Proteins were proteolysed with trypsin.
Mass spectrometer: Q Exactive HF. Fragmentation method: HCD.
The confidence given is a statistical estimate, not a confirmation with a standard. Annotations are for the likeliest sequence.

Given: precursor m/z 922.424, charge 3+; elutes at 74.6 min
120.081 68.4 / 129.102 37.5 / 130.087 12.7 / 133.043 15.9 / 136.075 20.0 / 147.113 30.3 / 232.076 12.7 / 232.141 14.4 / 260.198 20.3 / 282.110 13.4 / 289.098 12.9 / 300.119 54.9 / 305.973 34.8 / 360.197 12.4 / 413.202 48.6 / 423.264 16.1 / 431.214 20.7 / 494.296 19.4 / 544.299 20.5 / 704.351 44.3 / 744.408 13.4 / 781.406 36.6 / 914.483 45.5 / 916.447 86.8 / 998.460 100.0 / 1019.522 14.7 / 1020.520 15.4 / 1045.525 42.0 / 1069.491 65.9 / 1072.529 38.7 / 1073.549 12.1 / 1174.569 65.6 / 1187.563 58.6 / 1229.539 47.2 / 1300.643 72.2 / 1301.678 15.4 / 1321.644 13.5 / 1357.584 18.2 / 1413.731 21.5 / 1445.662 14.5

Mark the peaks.
147.113 is y1 +K; 260.198 is y2 +I; 423.264 is y3 +Y; 494.296 is y4 +A; 781.406 is y7 +GET; 998.460 is y9 +GC[Carbamidomethyl]; 1069.491 is y10 +A; 1229.539 is y11 +C[Carbamidomethyl]; 1357.584 is y13 +GA; 704.351 is b6; 914.483 is b8 +PL; 1045.525 is b9 +M; 1174.569 is b10 +E; 1321.644 is b11 +F; 129.102 is y1-H2O; 130.087 is y1-NH3; 232.076 is internal AC[Carbamidomethyl]; 289.098 is internal GAC[Carbamidomethyl]; 120.081 is imm. F; 133.043 is imm. C(cam); 136.075 is imm. Y

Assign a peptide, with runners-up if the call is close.
GSQFRQPLMEFSGAC[Carbamidomethyl]AGC[Carbamidomethyl]GETAYIK
Match confidence: confident, 99%
Runners-up: none